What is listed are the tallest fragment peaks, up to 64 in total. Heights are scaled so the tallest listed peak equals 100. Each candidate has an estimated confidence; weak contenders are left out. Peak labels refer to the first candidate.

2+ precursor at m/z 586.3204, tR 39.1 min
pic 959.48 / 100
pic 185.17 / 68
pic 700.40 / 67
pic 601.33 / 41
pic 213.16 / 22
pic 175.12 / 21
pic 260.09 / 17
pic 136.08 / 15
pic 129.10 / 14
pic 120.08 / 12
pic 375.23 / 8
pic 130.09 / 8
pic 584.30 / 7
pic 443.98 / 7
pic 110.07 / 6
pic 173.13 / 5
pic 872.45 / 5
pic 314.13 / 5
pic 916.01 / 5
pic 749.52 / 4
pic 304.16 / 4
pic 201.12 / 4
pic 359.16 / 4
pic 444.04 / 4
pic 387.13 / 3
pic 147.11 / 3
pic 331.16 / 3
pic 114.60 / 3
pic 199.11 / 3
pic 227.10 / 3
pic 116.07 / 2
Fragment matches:
175.12 y1 +R
375.23 y3 +SL
601.33 y5 +PE
700.40 y6 +V
872.45 y8 +GD
959.48 y9 +S
213.16 b2 +IV
584.30 y5-17
185.17 a2
173.13 int SL-28
199.11 int PE-28
201.12 int SL
227.10 int PE
260.09 int SGD
359.16 int VSGD
Best hit: IVSGDVPESLR
Assignment confidence: confident, 99%
Mods: none
Formula: C50H86N14O18
Theoretical neutral mass: 1170.6245 Da
Precursor error: +1.5 ppm
Matched intensity: 79%
Cleavages seen: 6 of 10
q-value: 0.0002
Measured neutral mass: 1170.626 Da
Order taken from the database: I1-V2, G4-D5, P7-E8, S9-L10

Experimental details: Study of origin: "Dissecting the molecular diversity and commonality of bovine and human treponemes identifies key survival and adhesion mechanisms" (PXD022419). Protein cleavage by trypsin. Instrument: Q Exactive.